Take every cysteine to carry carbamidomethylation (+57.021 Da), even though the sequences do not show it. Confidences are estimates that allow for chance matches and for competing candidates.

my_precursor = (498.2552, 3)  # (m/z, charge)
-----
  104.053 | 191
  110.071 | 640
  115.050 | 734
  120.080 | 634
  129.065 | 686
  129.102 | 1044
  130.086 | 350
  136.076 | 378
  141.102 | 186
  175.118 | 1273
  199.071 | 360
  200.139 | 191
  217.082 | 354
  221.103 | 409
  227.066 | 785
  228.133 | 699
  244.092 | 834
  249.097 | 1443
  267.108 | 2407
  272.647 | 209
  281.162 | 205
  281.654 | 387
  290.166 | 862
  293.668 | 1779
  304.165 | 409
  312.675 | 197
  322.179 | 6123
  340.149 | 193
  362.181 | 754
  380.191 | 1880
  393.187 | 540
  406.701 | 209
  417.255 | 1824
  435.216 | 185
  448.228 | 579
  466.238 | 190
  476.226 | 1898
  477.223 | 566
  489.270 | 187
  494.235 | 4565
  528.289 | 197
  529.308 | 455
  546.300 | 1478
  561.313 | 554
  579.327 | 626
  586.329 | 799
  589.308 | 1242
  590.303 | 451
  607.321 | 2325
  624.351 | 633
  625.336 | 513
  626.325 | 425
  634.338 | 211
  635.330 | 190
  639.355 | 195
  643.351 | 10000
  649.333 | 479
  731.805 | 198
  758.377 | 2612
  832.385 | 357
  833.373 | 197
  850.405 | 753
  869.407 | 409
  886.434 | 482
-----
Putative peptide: EHLNIQDPEK[+114.0429]R
How sure: confident
Lower-ranked matches: nothing close
Molecular formula: C62H101N21O22 | Calculated mass: 1491.7430 Da | Explained intensity: 74% | Bonds covered: 9 of 10 | Organism: Mus musculus | Residues the ladder does not order: E1-H2
Interpreted peaks:
-----
  104.053 | 191 [unknown]
  110.071 | 640 [immonium H]
  115.050 | 734 [unknown]
  120.080 | 634 [unknown]
  129.065 | 686 [unknown]
  129.102 | 1044 [unknown]
  130.086 | 350 [unknown]
  136.076 | 378 [unknown]
  141.102 | 186 [unknown]
  175.118 | 1273 [y1]
  199.071 | 360 [unknown]
  200.139 | 191 [internal LN-CO]
  217.082 | 354 [unknown]
  221.103 | 409 [unknown]
  227.066 | 785 [unknown]
  228.133 | 699 [internal LN]
  244.092 | 834 [internal QD]
  249.097 | 1443 [b2-H2O]
  267.108 | 2407 [b2]
  272.647 | 209 [unknown]
  281.162 | 205 [unknown]
  281.654 | 387 [unknown]
  290.166 | 862 [unknown]
  293.668 | 1779 [unknown]
  304.165 | 409 [b5^2+]
  312.675 | 197 [unknown]
  322.179 | 6123 [y4^2+]
  340.149 | 193 [unknown]
  362.181 | 754 [b3-H2O]
  380.191 | 1880 [b3]
  393.187 | 540 [unknown]
  406.701 | 209 [unknown]
  417.255 | 1824 [y2]
  435.216 | 185 [unknown]
  448.228 | 579 [unknown]
  466.238 | 190 [a4]
  476.226 | 1898 [b4-H2O]
  477.223 | 566 [unknown]
  489.270 | 187 [unknown]
  494.235 | 4565 [b4]
  528.289 | 197 [y3-H2O]
  529.308 | 455 [unknown]
  546.300 | 1478 [y3]
  561.313 | 554 [unknown]
  579.327 | 626 [a5]
  586.329 | 799 [unknown]
  589.308 | 1242 [b5-H2O]
  590.303 | 451 [unknown]
  607.321 | 2325 [b5]
  624.351 | 633 [unknown]
  625.336 | 513 [y4-H2O]
  626.325 | 425 [y4-NH3]
  634.338 | 211 [unknown]
  635.330 | 190 [unknown]
  639.355 | 195 [unknown]
  643.351 | 10000 [y4]
  649.333 | 479 [unknown]
  731.805 | 198 [unknown]
  758.377 | 2612 [y5]
  832.385 | 357 [b7-H2O]
  833.373 | 197 [b7-NH3]
  850.405 | 753 [b7]
  869.407 | 409 [y6-NH3]
  886.434 | 482 [y6]
-----

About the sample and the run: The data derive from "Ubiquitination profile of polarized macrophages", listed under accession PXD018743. organism=Mus musculus. The sample: material: macrophages; treatment: vehicle (PBS); extract: K-ε-GG ubiquitin remnant peptide enrichment. Protein digestion was performed with trypsin. MS instrument: Q Exactive | fragmentation: HCD.